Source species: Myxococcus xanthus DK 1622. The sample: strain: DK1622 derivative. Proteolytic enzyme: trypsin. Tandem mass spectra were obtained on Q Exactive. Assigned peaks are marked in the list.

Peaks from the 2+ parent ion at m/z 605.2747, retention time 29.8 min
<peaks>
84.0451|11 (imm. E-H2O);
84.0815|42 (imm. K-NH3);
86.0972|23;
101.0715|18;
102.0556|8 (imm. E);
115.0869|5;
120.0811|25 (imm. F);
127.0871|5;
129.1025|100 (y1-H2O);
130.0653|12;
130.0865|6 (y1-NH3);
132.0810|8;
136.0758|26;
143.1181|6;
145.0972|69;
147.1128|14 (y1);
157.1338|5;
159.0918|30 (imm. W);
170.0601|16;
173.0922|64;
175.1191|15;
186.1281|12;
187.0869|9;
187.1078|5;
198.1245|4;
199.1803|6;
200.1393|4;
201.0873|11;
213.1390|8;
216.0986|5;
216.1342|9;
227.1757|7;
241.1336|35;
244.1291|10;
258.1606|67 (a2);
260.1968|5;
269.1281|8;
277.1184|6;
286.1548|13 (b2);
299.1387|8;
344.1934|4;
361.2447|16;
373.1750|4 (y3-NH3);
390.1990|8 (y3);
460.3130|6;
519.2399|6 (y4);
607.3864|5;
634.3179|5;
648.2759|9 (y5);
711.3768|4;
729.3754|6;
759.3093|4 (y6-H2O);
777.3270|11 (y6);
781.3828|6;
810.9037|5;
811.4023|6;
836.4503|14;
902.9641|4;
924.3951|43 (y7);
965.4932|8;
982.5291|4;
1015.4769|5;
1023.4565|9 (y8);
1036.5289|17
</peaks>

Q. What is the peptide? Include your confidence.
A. WVFEEENEK, probability 99%
Looks chimeric with: TAAENDFVTLK [z=2] - b2 173.0922, b3 244.1291, y2 260.1968, y3 361.2447, y4 460.3130, y7 836.4503, y8 965.4932, y9 1036.5289